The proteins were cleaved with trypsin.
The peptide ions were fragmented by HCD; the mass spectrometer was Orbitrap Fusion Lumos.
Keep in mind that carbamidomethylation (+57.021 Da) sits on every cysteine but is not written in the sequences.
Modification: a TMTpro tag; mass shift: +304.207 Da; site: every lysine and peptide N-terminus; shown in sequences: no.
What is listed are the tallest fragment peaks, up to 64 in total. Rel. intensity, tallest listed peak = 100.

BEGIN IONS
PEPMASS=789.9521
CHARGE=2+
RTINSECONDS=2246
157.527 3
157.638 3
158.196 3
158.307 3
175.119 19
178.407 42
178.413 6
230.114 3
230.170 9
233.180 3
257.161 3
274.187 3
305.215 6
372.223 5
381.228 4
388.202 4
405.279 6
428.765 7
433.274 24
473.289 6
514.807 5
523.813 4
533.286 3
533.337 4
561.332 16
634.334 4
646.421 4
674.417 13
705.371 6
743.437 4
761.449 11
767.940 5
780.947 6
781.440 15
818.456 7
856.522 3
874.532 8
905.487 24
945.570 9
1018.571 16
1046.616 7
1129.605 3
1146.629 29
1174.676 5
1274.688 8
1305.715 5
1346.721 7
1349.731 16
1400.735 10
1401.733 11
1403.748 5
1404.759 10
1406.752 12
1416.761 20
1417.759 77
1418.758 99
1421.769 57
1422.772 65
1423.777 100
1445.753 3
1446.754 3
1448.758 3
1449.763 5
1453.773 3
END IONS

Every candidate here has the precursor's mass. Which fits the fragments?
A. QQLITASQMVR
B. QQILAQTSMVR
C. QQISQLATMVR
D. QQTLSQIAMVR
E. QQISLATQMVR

E - QQISLATQMVR.

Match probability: 99%
Matched peaks: 175.119 -> y1 | 257.161 -> y2-NH3 | 274.187 -> y2 | 305.215 -> whole tag | 388.202 -> y3-NH3 | 405.279 -> a1 | 433.274 -> b1 | 533.286 -> y4 | 533.337 -> a2 | 561.332 -> b2 | 634.334 -> y5 | 646.421 -> a3 | 674.417 -> b3 | 705.371 -> y6 | 743.437 -> b4-H2O | 761.449 -> b4 | 780.947 -> p-H2O++ | 781.440 -> p-NH3++ | 818.456 -> y7 | 856.522 -> b5-H2O | 874.532 -> b5 | 905.487 -> y8 | 945.570 -> b6 | 1018.571 -> y9 | 1046.616 -> b7 | 1129.605 -> y10-NH3 | 1146.629 -> y10 | 1174.676 -> b8 | 1305.715 -> b9